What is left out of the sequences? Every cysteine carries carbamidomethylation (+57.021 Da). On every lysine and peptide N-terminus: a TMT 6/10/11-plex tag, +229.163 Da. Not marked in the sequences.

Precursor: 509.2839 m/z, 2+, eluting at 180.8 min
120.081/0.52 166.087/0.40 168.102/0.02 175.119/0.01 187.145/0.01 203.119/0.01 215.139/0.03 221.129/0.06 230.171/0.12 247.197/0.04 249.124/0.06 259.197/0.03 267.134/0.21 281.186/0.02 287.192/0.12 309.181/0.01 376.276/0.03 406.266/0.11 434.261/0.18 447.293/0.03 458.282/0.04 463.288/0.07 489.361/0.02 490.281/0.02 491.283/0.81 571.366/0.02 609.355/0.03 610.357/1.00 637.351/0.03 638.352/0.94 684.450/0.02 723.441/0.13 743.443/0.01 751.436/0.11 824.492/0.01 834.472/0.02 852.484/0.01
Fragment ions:
166.087  y1 +F
267.134  y2 +T
287.192  b1 +G
434.261  b2 +F
491.283  b3 +G
638.352  b4 +F
751.436  b5 +I
852.484  b6 +T
249.124  y2-H2O
834.472  b6-H2O
259.197  a1
406.266  a2
463.288  a3
610.357  a4
723.441  a5
824.492  a6
187.145  int(IT-CO)
215.139  int(IT)
120.081  F immonium
230.171  cleaved tag
Suggested sequence: GFGFITF
Estimated confidence: 0.99
Explained intensity: 92% | Termini: one end was not made by the enzyme | Residues the ladder does not order: none

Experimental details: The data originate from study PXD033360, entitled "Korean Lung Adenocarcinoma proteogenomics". The sample was obtained from Homo sapiens. Sample details: material: lung tissue; clinical group: never-smoker lung adenocarcinoma without EGFR or ALK alteration; extract: tryptic peptides, high-pH reversed-phase fraction, global proteome; fraction: 1. enzyme=trypsin. Instrument and fragmentation method: Q Exactive, HCD.